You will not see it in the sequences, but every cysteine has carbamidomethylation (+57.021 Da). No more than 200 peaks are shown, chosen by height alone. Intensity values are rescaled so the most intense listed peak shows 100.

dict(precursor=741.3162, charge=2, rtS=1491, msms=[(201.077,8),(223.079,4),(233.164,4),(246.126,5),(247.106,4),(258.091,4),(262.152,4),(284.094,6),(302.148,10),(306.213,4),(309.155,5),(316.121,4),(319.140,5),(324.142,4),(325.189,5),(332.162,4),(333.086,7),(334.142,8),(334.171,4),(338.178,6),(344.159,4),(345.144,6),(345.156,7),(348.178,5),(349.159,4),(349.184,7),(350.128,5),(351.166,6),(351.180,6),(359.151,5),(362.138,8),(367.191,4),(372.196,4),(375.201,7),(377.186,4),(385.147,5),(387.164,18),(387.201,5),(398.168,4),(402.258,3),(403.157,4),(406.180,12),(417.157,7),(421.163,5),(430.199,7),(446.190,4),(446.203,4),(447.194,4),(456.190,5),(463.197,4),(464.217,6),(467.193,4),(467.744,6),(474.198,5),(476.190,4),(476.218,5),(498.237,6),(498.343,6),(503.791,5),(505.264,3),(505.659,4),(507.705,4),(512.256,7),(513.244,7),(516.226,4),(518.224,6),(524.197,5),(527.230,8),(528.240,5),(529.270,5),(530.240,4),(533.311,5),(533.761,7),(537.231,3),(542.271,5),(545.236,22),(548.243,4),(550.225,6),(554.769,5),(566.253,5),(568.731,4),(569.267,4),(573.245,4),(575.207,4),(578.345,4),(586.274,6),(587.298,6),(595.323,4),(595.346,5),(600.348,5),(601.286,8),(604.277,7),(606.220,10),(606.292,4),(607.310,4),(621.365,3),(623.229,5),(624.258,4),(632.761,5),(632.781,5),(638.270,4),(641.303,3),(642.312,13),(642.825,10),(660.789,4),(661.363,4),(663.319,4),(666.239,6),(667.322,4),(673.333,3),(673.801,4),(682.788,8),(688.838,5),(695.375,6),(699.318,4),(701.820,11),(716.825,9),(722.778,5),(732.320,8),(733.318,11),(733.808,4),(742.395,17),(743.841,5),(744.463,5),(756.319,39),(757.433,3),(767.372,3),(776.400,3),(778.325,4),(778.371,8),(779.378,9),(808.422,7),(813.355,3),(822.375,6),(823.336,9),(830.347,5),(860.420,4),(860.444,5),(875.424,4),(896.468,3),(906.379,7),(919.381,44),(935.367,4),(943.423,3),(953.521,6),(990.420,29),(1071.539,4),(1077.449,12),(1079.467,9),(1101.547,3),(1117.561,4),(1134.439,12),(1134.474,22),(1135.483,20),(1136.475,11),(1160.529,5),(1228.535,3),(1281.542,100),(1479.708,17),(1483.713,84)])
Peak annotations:
262.152 y2
349.184 y3
387.164 b4-H2O
474.198 b5-H2O
545.236 b6-H2O
632.761 y11-NH3^2+
756.319 y6
823.336 b8-H2O
919.381 y7
990.420 y8
1077.449 y9
1134.474 y10
1135.483 y10 isotope
1281.542 y11
Assignment: EAFGSAYDEYSSR [firm]
Formula: C64H88N16O25
Calculated monoisotopic mass: 1480.6107 Da
Bonds covered: 8 of 12
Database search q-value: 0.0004
From protein: Isoprenylcysteine carboxyl methyltransferase (BruAb2_0922, Q576X6)
Precursor neutral mass: 1480.618 Da

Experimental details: Species: Brucella abortus. Experimental condition: material: cell lysate; extract: Strep-tag affinity pull-down of MpcA (MagStrep XT beads). Proteolysis was carried out with trypsin. The mass spectrometer used for acquisition was timsTOF Pro.